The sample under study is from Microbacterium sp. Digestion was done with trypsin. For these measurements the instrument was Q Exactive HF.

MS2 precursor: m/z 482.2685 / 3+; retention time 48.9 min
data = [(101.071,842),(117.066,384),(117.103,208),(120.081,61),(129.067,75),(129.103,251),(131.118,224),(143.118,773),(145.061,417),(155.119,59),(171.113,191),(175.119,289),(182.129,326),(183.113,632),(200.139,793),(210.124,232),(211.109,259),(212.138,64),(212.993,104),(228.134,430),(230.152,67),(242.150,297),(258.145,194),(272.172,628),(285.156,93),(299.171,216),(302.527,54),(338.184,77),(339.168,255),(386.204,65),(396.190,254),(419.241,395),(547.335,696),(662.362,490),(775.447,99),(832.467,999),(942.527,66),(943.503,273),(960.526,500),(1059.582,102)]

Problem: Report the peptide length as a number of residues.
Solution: It contains 13 residues.

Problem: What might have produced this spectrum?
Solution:
* SGIQVQGLDKFPR, probability 0.99

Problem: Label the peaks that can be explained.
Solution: 101.071 -> Q immonium, 117.066 -> a2, 120.081 -> F immonium, 143.118 -> int(GI-CO), 145.061 -> b2, 171.113 -> int(GI), 175.119 -> y1, 200.139 -> int(QV-CO), 210.124 -> y3^2, 228.134 -> int(QV), 230.152 -> a3, 242.150 -> int(IQ), 258.145 -> b3, 272.172 -> y2, 285.156 -> int(VQG), 299.171 -> int(GIQ), 386.204 -> b4, 419.241 -> y3, 547.335 -> y4, 662.362 -> y5, 775.447 -> y6, 832.467 -> y7, 943.503 -> y8-NH3, 960.526 -> y8

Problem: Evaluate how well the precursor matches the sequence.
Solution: m/z calculated: 482.2684. Resulting error: +0.2 ppm.

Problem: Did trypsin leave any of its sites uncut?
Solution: 1 altogether: after K10.

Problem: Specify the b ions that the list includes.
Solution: b2, b3 and b4.

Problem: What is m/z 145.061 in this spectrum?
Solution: The signal at m/z 145.061 corresponds to b2, namely the first 2 residues (SG), charge 1+.